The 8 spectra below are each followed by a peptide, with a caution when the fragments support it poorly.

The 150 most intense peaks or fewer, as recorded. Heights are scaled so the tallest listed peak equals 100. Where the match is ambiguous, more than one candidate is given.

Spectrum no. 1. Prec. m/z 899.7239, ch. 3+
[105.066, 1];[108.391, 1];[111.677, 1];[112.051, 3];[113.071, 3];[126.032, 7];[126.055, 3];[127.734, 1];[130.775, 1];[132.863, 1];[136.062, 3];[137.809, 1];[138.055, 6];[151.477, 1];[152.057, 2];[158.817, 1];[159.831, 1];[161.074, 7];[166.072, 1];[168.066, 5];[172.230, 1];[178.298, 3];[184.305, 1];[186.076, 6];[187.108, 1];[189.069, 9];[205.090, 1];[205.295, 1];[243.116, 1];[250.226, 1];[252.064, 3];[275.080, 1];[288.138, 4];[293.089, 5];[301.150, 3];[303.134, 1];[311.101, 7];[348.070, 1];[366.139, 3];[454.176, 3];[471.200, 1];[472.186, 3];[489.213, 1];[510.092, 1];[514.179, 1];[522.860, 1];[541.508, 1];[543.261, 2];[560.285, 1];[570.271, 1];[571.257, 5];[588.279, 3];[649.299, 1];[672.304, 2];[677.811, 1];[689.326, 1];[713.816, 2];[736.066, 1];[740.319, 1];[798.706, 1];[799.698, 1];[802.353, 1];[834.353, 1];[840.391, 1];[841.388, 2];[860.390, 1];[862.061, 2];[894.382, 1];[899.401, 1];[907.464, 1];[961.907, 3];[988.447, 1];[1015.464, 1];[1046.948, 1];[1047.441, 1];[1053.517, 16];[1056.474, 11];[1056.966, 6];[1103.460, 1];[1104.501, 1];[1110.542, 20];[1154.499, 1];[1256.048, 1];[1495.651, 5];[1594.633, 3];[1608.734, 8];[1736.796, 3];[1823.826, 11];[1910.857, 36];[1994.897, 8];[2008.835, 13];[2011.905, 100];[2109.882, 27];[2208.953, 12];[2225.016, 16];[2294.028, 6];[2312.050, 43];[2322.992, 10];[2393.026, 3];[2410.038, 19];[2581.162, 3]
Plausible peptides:
#1 GMVSNVTSSQLS(ph)EEDGRPEHGSASR	0.95
Ions assigned: 161.07 a2 | 187.11 VS internal | 189.07 b2 | 288.14 b3 | 301.15 VSN internal | 471.20 b5-H2O | 472.19 b5-NH3 | 489.21 b5 | 560.29 a6 | 570.27 b6-H2O | 571.26 b6-NH3 | 588.28 b6 | 649.30 y12^2 | 672.30 b7-NH3 | 689.33 b7 | 713.82 y13^2 | 840.39 y8 | 1053.52 y10 | 1495.65 y14-H3PO4 | 1608.73 y15-H3PO4 | 1736.80 y16-H3PO4 | 1823.83 y17-H3PO4 | 1910.86 y18-H3PO4 | 2008.84 y18 | 2011.91 y19-H3PO4 | 2109.88 y19 | 2208.95 y20 | 2225.02 y21-H3PO4 | 2312.05 y22-H3PO4 | 2322.99 y21 | 2410.04 y22

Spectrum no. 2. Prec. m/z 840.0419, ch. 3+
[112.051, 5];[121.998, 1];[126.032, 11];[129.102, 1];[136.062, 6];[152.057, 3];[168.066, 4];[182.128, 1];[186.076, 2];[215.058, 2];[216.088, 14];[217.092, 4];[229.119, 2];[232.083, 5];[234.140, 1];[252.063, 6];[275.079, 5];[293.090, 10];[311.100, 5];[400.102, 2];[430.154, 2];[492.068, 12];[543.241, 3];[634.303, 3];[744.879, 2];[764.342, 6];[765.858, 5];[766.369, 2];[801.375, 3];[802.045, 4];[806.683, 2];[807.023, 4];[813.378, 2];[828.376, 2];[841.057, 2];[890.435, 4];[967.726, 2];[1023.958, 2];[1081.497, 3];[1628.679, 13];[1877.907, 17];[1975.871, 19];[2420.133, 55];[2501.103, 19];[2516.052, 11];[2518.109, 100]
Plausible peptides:
#1 LDENAPLHPTRQDST(ph)EPSESSK	0.40
#2 LDENAPLHPTRQDS(ph)TEPSESSK	0.35
#3 LDENAPLHPT(ph)RQDSTEPSESSK	0.10
Positional isomers that this scan does not fully resolve.
Ions assigned (first sequence): 129.10 y1-H2O | 229.12 b2 | 543.24 b5 | 634.30 y6 | 765.86 y14-H3PO4^2 | 890.44 b8 | 1023.96 y18^2 | 1628.68 y14 | 1877.91 y17-H3PO4 | 1975.87 y17 | 2518.11 precursor

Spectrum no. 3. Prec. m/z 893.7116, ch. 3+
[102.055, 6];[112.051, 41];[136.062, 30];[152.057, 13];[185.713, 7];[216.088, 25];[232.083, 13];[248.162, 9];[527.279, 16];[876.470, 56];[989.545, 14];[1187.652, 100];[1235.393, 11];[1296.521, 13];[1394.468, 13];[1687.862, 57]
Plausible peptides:
#1 (ac)-ADKAVDS(ph)S(ph)EEEEPTISEDVVVTK	0.60
Ions assigned: 102.06 immonium E | 248.16 y2 | 527.28 b5 | 876.47 y8 | 989.55 y9 | 1187.65 y11

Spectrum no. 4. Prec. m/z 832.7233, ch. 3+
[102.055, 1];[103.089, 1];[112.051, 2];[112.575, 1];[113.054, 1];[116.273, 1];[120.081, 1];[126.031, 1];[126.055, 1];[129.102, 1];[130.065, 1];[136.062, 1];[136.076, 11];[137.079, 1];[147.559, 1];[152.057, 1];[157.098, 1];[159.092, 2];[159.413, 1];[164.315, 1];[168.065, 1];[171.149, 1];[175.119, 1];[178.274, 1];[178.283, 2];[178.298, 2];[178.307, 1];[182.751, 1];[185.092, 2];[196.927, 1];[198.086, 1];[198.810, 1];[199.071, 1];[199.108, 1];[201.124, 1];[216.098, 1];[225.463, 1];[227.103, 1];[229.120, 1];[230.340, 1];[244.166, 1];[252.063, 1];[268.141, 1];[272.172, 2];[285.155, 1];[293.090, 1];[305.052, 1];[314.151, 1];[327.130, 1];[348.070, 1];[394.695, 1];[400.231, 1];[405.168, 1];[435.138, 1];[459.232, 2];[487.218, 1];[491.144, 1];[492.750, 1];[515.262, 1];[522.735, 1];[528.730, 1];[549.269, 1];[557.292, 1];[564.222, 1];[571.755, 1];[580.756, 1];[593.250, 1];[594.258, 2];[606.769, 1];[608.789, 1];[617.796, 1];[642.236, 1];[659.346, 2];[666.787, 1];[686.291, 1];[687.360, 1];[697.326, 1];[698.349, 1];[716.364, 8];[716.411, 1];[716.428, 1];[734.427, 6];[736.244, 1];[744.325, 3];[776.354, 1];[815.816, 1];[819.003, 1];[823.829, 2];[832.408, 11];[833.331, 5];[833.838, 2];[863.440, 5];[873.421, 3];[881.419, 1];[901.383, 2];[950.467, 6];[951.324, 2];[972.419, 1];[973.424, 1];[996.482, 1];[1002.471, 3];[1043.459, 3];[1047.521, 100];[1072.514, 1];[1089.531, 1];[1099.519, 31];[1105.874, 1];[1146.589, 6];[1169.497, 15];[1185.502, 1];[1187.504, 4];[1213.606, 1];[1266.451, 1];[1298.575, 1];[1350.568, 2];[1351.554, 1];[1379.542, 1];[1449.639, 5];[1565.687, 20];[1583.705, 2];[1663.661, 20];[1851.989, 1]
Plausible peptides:
#1 KSSFGVS(ph)GAAAGSYVPSFGGTTQPR	0.35
#2 KS(ph)SFGVSGAAAGSYVPSFGGTTQPR	0.30
#3 KSS(ph)FGVSGAAAGSYVPSFGGTTQPR	0.25
Positional isomers that this scan does not fully resolve.
Ions assigned (first sequence): 120.08 immonium F | 129.10 GV-CO internal | 136.08 immonium Y | 137.08 immonium Y 13C | 157.10 GV internal | 175.12 y1 | 185.09 PS internal | 198.09 AGS-H2O internal | 199.11 b2-NH3 | 216.10 AGS internal | 272.17 y2 | 285.16 b3-H2O | 400.23 y3 | 515.26 y10-H2O^2 | 594.26 b13^2 | 659.35 y6 | 666.79 b14-H2O^2 | 698.35 y7-H2O | 716.36 y7 | 863.44 y8 | 901.38 b9 | 950.47 y9 | 972.42 b10 | 973.42 b10 13C | 1043.46 b11 | 1047.52 y10 | 1089.53 b13-H3PO4 | 1146.59 y11 | 1169.50 b13-H2O | 1187.50 b13 | 1350.57 b14 | 1449.64 b15

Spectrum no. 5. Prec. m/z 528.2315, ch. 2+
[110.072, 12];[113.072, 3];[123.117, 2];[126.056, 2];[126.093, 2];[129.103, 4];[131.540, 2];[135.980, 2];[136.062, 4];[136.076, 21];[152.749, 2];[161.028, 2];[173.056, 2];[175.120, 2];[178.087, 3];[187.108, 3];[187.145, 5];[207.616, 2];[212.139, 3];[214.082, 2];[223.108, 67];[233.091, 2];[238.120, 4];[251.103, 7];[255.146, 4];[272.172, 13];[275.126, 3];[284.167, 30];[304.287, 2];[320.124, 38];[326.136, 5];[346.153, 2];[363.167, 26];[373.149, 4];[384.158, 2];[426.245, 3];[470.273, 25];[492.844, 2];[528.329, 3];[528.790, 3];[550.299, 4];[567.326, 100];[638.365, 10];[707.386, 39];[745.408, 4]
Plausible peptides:
#1 SYS(ph)APPTPR	0.99
Ions assigned: 136.08 immonium Y | 175.12 y1 | 223.11 a2 | 233.09 b2-H2O | 251.10 b2 | 255.15 y2-NH3 | 272.17 y2 | 284.17 y5^2 | 320.12 b3-H3PO4 | 470.27 y4 | 550.30 y5-NH3 | 567.33 y5 | 638.37 y6 | 707.39 y7-H3PO4

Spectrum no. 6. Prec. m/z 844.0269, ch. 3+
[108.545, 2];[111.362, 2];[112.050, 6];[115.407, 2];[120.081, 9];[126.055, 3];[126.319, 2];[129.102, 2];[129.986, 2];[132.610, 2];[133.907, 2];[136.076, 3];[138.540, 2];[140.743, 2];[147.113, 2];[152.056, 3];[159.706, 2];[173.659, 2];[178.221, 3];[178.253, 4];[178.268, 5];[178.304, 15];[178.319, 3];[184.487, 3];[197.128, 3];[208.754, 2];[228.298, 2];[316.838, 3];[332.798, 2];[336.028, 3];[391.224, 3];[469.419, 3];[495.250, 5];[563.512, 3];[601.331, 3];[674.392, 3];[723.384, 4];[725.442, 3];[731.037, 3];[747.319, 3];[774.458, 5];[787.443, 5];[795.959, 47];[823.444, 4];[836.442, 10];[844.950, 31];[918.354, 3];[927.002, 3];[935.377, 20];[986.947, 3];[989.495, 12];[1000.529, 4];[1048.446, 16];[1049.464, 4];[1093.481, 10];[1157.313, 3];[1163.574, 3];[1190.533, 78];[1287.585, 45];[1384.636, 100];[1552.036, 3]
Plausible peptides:
#1 GMS(ph)FGNDMIIPPPPVDYNDNEK	0.90
Ions assigned: 120.08 immonium F | 129.10 y1-H2O | 136.08 immonium Y | 147.11 y1 | 197.13 PV internal | 935.38 b9-H3PO4 | 1093.48 y9 | 1190.53 y10 | 1287.59 y11 | 1384.64 y12

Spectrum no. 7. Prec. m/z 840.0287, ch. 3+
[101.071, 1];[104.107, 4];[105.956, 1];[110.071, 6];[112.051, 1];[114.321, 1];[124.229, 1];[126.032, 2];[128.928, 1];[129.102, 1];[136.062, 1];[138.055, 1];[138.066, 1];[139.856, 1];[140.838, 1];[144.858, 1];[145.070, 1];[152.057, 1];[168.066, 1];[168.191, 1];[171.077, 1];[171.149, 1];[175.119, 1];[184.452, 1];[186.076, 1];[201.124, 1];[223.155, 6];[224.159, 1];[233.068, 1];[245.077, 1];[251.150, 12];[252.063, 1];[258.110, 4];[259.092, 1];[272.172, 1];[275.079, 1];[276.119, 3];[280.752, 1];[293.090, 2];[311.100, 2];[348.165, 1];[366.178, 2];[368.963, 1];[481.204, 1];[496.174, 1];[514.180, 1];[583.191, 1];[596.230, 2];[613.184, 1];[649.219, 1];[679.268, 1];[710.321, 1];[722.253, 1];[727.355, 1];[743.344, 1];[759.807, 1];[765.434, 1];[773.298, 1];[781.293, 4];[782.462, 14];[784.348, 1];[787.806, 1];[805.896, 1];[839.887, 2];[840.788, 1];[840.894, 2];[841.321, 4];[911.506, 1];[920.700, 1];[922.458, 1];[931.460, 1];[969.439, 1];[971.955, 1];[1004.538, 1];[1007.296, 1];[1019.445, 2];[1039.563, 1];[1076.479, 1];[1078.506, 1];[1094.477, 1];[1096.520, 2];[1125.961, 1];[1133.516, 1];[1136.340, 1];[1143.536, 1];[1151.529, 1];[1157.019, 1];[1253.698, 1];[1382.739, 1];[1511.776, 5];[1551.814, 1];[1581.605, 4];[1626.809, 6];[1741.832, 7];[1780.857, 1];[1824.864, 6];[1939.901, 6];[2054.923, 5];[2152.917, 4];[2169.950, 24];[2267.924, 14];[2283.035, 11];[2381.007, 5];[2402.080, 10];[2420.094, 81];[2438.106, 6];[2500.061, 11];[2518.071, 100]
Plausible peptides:
#1 HLDDDT(ph)DDEETIQEPGTVRPR	0.99
Ions assigned: 101.07 immonium Q | 110.07 immonium H | 175.12 y1 | 223.16 a2 | 224.16 a2 13C | 251.15 b2 | 272.17 y2 | 348.17 b3-H2O | 366.18 b3 | 481.20 b4 | 596.23 b5 | 679.27 b6-H3PO4 | 765.43 y7-NH3 | 782.46 y7 | 911.51 y8 | 1007.30 b8 | 1019.45 y17^2 | 1039.56 y9 | 1125.96 y19-NH3^2 | 1136.34 b9 | 1253.70 y11 | 1382.74 y12 | 1511.78 y13 | 1626.81 y14 | 1741.83 y15 | 1824.86 y16-H3PO4 | 1939.90 y17-H3PO4 | 2054.92 y18-H3PO4 | 2152.92 y18 | 2169.95 y19-H3PO4 | 2267.92 y19 | 2283.04 y20-H3PO4 | 2381.01 y20 | 2518.07 precursor

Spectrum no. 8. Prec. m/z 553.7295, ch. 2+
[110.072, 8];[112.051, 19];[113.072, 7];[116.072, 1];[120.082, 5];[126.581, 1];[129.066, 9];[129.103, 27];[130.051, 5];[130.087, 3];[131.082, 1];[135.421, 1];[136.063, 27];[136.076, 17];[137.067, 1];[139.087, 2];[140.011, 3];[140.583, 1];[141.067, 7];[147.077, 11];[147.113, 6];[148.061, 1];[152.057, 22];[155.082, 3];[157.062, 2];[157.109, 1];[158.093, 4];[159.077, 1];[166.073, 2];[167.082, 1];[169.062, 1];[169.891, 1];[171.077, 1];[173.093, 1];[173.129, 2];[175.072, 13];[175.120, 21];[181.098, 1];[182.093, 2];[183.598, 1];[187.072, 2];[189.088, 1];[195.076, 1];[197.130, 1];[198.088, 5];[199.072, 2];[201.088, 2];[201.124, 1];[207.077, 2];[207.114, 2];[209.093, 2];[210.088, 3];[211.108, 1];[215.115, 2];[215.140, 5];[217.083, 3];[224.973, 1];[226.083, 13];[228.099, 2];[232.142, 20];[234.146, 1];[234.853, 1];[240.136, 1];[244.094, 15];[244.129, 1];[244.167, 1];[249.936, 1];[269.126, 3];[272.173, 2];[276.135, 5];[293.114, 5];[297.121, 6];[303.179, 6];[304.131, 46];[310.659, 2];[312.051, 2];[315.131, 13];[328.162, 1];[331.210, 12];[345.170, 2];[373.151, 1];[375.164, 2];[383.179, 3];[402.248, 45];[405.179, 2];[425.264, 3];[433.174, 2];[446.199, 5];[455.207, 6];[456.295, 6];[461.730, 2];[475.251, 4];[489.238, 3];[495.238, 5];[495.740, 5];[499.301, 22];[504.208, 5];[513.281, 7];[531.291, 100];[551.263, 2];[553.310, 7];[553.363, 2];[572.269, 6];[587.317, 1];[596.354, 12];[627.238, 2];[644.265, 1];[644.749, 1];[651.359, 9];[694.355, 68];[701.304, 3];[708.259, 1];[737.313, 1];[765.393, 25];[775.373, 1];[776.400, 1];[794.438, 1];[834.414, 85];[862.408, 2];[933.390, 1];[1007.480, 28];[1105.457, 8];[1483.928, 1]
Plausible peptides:
#1 SSS(ph)AYEAVGR	0.99
Ions assigned: 136.08 immonium Y | 147.08 a2 | 157.06 b2-H2O | 157.11 y1-H2O | 158.09 y1-NH3 | 173.09 EA-CO internal | 175.07 b2 | 175.12 y1 | 201.09 EA internal | 215.12 y2-NH3 | 232.14 y2 | 244.09 b3-H3PO4 | 293.11 YE internal | 315.13 b4-H3PO4 | 331.21 y3 | 402.25 y4 | 513.28 y5-H2O | 531.29 y5 | 694.36 y6 | 765.39 y7 | 834.41 y8-H3PO4

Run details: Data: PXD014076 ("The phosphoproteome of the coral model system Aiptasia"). The sample was sourced from Exaiptasia diaphana. Enzymatic digestion was performed using trypsin. Peaks come from MaxQuant's processed lists, in which most multiply charged fragments are given as 1+.